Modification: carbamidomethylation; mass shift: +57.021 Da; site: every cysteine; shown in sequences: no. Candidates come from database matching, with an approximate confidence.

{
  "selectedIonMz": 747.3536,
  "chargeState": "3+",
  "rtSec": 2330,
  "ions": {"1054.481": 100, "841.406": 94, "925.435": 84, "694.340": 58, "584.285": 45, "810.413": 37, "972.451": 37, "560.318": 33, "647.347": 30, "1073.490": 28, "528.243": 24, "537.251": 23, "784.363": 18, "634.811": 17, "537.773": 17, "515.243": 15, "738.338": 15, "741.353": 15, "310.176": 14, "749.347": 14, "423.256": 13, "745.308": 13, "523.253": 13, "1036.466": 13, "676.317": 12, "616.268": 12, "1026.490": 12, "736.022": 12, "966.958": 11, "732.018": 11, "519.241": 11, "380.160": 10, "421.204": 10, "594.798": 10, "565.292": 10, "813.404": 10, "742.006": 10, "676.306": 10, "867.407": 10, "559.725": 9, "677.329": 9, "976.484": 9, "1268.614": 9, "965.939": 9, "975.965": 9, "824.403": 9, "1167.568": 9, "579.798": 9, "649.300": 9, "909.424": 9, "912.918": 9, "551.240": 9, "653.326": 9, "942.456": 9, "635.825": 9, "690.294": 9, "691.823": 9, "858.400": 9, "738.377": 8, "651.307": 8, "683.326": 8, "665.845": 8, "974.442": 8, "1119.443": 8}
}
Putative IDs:
1) STTKFEFMTIEDYSHLYK (confident)
Formula: C103H150N22O32S
Share of listed intensity explained: 68%
Cleavages seen: 14 of 17
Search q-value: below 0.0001
Measured neutral mass: 2239.039 Da
Order taken from the database: S1-T2, K4-F5, Y17-K18
Identified fragments: y2 = 310.18; int(FMT) = 380.16; b7++ = 421.20; y3 = 423.26; b9-H2O++ = 528.24; b9++ = 537.25; y4 = 560.32; b5 = 565.29; y9++ = 584.29; y10++ = 634.81; y5 = 647.35; b11-H2O++ = 649.30; b6-H2O = 676.32; y11-NH3++ = 691.82; b6 = 694.34; precursor-H2O+++ = 741.35; y6 = 810.41; b7 = 841.41; y7 = 925.44; b16++ = 965.94; y15-H2O++ = 966.96; b8 = 972.45; y15++ = 975.97; y16++ = 1026.49; y8-H2O = 1036.47; y8 = 1054.48; b9 = 1073.49; y9 = 1167.57; y10 = 1268.61

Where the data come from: The sample derives from Flavobacterium sp. F52. Recorded for this sample: strain: DSM2064 (UW101); material: whole cells; medium: minimal A medium with xyloglucan. Enzyme used for proteolysis: trypsin. The instrument used was Orbitrap Fusion.